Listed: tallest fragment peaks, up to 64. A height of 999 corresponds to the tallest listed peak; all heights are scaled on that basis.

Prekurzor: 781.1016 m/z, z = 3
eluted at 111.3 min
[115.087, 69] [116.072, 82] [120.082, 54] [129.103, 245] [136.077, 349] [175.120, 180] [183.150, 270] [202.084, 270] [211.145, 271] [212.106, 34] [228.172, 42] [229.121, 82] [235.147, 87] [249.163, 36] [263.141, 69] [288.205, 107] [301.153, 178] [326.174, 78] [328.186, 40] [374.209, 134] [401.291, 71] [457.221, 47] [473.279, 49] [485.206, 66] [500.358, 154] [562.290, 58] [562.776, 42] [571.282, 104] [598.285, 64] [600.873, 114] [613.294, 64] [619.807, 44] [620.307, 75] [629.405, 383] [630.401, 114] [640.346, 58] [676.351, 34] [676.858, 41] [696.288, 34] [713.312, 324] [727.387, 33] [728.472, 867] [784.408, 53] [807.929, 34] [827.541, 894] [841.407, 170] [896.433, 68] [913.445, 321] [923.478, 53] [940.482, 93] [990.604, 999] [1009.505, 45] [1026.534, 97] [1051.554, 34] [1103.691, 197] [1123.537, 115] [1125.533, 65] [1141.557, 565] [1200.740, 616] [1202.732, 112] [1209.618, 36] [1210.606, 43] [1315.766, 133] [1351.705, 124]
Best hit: SNVKPNSGELDPLYVVEVLLR
P(correct): 0.99
Other candidates: none close
Modifications: none; Calculated mass: 2340.2689 Da; Precursor error: +6.0 ppm; Share of listed intensity explained: 82%; Cleavages seen: 17 of 20; Organism: Homo sapiens; Precursor neutral mass: 2340.283 Da; Order taken from the database: S1-N2, K4-N6
Ion assignments:
136.077  Y immonium
175.120  y1
183.150  internal PL-CO
202.084  b2
211.145  internal PL
212.106  internal PN
228.172  internal VK
229.121  internal LD
235.147  internal YV-CO
263.141  internal YV
288.205  y2
301.153  b3
326.174  internal LDP
374.209  internal PLY
401.291  y3
457.221  b9²⁺
473.279  internal PLYV
485.206  internal PNSGE
500.358  y4
562.776  b11-NH3²⁺
571.282  b11²⁺
598.285  internal PNSGEL
600.873  y10²⁺
619.807  b12²⁺
629.405  y5
640.346  b6
676.351  b13²⁺
676.858  b13²⁺ isotope
727.387  b7
728.472  y6
784.408  b8
827.541  y7
913.445  b9
990.604  y8
1009.505  b10-NH3
1026.534  b10
1103.691  y9
1123.537  b11-H2O
1141.557  b11
1200.740  y10
1315.766  y11
1351.705  b13

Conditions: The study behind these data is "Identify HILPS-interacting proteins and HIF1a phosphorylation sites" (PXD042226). Taxon: Homo sapiens. Sample details: material: RNA pull-down eluate; treatment: bait: biotinylated sense HILPS RNA. Enzymatic digestion was performed using trypsin. Data were collected with HCD fragmentation on Q Exactive.